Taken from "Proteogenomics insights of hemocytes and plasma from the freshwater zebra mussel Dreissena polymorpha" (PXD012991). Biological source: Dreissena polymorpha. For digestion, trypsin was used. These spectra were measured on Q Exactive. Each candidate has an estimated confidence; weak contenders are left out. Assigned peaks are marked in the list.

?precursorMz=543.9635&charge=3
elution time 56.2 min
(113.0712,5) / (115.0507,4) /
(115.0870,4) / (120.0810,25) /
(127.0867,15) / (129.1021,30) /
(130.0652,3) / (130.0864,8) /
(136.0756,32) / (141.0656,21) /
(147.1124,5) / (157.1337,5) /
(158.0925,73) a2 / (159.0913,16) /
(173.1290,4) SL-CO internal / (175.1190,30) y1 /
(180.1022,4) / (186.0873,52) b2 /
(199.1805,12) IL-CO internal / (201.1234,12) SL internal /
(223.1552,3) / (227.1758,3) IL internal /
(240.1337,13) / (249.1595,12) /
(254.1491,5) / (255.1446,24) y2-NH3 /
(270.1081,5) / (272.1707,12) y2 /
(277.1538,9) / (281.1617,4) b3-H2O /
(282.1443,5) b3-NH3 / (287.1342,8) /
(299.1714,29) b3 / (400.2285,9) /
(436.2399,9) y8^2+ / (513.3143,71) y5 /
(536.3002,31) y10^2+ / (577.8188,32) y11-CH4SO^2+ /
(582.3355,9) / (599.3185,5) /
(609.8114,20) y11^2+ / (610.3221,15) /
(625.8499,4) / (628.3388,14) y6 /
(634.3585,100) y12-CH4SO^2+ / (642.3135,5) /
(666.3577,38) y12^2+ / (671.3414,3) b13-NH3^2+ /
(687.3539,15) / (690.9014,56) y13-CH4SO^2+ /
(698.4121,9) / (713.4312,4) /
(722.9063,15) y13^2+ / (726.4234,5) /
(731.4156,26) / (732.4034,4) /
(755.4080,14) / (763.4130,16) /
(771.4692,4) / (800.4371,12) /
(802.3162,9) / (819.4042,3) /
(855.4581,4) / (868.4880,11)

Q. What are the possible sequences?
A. NAILM(+15.99)SLSRN(+0.98)GLAPR, near certain

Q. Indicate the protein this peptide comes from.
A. Uncharacterized protein (DPMN_171593, A0A9D4E1G3), residues 87 to 101.

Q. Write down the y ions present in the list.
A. y1, y2, y5, y6, y8, y10, y11, y12 and y13.

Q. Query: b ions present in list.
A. b2 and b3.